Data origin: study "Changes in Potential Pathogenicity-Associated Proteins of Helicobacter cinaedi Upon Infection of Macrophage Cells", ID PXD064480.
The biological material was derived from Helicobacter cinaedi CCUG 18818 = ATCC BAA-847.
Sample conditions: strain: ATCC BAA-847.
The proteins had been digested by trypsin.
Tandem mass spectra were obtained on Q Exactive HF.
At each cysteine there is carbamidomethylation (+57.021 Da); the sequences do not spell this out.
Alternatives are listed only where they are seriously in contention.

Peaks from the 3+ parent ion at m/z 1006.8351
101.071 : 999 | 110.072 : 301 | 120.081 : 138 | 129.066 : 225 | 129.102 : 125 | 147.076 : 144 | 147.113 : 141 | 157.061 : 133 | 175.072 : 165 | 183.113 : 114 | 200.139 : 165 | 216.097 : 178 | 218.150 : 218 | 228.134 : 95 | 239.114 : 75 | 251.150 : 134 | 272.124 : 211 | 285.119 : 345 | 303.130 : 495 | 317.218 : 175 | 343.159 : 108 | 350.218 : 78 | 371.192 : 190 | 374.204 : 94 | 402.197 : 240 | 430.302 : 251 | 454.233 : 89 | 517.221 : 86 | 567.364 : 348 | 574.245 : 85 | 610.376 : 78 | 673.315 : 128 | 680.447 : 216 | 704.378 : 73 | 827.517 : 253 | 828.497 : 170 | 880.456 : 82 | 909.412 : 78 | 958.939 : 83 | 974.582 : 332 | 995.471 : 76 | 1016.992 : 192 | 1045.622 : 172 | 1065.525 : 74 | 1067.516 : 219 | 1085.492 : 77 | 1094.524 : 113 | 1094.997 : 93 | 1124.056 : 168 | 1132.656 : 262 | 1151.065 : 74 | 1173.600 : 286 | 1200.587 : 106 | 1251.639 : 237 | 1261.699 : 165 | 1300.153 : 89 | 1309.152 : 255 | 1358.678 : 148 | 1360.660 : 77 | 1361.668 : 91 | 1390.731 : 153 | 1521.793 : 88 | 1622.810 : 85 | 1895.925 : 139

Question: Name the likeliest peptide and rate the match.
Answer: SSQVDGVVITHGTDTMEESAFFLHLVAK (99%)

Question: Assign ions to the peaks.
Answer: 101.071 [immonium Q], 303.130 [b3], 567.364 [y5], 285.119 [b3-H2O], 974.582 [y8], 110.072 [immonium H], 1173.600 [y21^2], 1132.656 [y10], 1309.152 [y24^2], 827.517 [y7], 430.302 [y4], 402.197 [b4], 1251.639 [y23^2], 1067.516 [y19^2], 218.150 [y2], 680.447 [y6], 272.124 [internal VDG], 1016.992 [y18^2], 371.192 [internal VDGV], 216.097 [internal SQ], 317.218 [y3], 1045.622 [y9], 1124.056 [y20^2], 1261.699 [y11], 175.072 [b2], 200.139 [y2-H2O], 1390.731 [y12], 1358.678 [y25^2], 147.076 [a2], 147.113 [y1], 1895.925 [y17], 120.081 [immonium F], 251.150 [internal LH], 157.061 [b2-H2O], 673.315 [b7], 129.102 [y1-H2O], 343.159 [internal QVD], 228.134 [internal QV], 374.204 [a4], 1300.153 [y24-H2O^2], 1521.793 [y13], 517.221 [b5], 1622.810 [y14], 574.245 [b6], 350.218 [internal HLV], 239.114 [internal TH]